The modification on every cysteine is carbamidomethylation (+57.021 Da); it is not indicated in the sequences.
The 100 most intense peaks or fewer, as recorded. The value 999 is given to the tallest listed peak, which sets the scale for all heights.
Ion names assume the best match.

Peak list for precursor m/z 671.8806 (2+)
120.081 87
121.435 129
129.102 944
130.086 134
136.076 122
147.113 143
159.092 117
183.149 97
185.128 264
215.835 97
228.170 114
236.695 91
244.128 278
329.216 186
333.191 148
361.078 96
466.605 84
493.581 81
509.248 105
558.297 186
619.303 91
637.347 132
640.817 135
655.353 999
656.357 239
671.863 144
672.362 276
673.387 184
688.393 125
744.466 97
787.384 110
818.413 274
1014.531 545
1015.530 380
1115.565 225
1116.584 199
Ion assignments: [(129.10, "y1-H2O"), (130.09, "y1-NH3"), (136.08, "Y immonium"), (147.11, "y1"), (159.09, "W immonium"), (228.17, "b2"), (329.22, "b3"), (333.19, "y2"), (509.25, "internal PPQW"), (558.30, "y4"), (655.35, "y5"), (656.36, "y5 13C"), (688.39, "b6"), (818.41, "y6"), (1014.53, "y8"), (1015.53, "y8 13C"), (1115.57, "y9")]
Best match: KVTPVYPPQWK (99%)
Mods: none
Bonds covered: 7 of 10
Protein: Hydrolase (BATR1942_01860, A0ABN3Z783)
Residues the ladder does not order: K1-V2, P4-V5, P8-Q9

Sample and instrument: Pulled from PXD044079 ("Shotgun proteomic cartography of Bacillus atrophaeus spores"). organism=Bacillus atrophaeus ATCC 9372. The sample: strain: ATCC 9372; material: spores; extract: SDS-PAGE single band, trypsin digest. The digest was prepared with trypsin. Note that the instrument was Q Exactive HF.